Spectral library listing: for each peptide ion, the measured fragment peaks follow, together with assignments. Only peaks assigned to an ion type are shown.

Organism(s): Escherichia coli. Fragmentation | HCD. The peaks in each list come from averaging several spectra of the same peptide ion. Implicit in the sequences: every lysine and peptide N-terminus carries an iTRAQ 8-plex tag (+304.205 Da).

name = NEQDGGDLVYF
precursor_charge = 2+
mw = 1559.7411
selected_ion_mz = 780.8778
# mz	abundance	Annotation
101.072	50	Imm-Q
102.056	45	Imm-E
136.077	999	Imm-Y
166.087	68	y1
305.211	122	tag ion
329.151	150	y2
419.254	100	b1
548.295	76	b2
676.357	66	b3
677.349	44	b3+i
791.380	86	b4
1020.455	459	b7
1133.539	170	b8
1232.598	62	b9
P(correct): 0.99

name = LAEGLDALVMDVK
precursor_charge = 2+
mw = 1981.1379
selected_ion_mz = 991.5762
# mz	abundance	Annotation
104.053	59	Imm-M
305.210	377	tag ion
390.301	154	a1
418.296	999	b1
451.317	710	y1
489.333	399	b2
550.386	545	y2
590.382	62	a3
618.377	343	b3
665.414	161	y3
675.402	179	b4
760.494	60	a5
788.482	141	b5
796.456	202	y4
895.524	128	y5
903.510	448	b6
974.549	402	b7
982.568	61	precursor-H2O²⁺
1008.606	64	y6
1079.648	136	y7
1087.633	387	b8
1186.702	225	b9
1194.665	82	y8
1317.753	53	b10
1364.789	88	y10
1432.772	241	b11
1493.806	70	y11
1531.843	55	b12
1564.860	134	y12
P(correct): 0.99